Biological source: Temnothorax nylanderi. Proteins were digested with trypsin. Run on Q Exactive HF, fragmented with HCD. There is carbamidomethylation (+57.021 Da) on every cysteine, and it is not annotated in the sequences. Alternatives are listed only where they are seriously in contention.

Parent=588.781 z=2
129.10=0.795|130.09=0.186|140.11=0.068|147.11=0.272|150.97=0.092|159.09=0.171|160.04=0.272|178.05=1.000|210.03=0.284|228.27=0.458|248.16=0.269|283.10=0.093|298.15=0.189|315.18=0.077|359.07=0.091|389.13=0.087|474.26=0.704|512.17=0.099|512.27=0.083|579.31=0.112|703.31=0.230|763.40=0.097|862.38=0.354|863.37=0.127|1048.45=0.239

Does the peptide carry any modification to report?
Negative.

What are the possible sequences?
KWSDADPETK
Probability: 99%

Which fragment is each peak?
y1-18	129.10
y1-17	130.09
y1	147.11
immonium W	159.09
y2	248.16
b2-17	298.15
b2	315.18
int. SDAD	389.13
y4	474.26
b6	703.31
y8	862.38
y9	1048.45

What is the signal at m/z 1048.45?
Ion: y9. m/z: 1048.45. Corresponds to the last 9 residues (WSDADPETK), charge 1+.